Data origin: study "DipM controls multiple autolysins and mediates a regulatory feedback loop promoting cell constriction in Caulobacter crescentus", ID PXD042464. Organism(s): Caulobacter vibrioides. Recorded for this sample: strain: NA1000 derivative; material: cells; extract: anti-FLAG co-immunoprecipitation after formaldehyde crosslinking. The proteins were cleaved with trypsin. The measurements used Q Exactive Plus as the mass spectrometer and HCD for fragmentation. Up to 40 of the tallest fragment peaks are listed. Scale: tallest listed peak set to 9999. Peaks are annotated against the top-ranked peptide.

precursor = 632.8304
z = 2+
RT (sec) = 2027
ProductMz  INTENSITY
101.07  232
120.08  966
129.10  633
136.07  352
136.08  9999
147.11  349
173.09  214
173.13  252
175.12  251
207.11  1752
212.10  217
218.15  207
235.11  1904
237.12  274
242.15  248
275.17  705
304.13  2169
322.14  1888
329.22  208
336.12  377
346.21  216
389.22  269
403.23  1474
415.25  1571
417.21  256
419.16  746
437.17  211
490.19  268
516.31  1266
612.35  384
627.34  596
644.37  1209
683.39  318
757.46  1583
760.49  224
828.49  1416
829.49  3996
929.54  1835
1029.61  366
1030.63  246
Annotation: y1 (147.11) | y2 (218.15) | y3 (275.17) | y4 (346.21) | y5 (403.23) | y6 (516.31) | y7 (644.37) | y8 (757.46) | y9 (828.49) | y10 (929.54) | b3 (336.12) | b4 (437.17) | y1-H2O (129.10) | y7-NH3 (627.34) | b4-H2O (419.16) | b5-H2O (490.19) | internal TA (173.09) | internal LQ (242.15) | internal GYT-H2O (304.13) | internal GYT (322.14) | imm. Q (101.07) | imm. Y (136.08)
Top hit: DGYTALQLGAGAK
Certainty: very strong, 99%
Mods: none
Molecular formula: C55H89N15O19
Calculated mass: 1263.6459 Da
Error: +0.3 ppm
Intensity explained: 67%
Cleavages seen: 10 of 12
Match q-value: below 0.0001
Protein: Large ribosomal subunit protein uL3 (rplC, Q9A8V3)
Location: 49-61
Taxon: Caulobacter vibrioides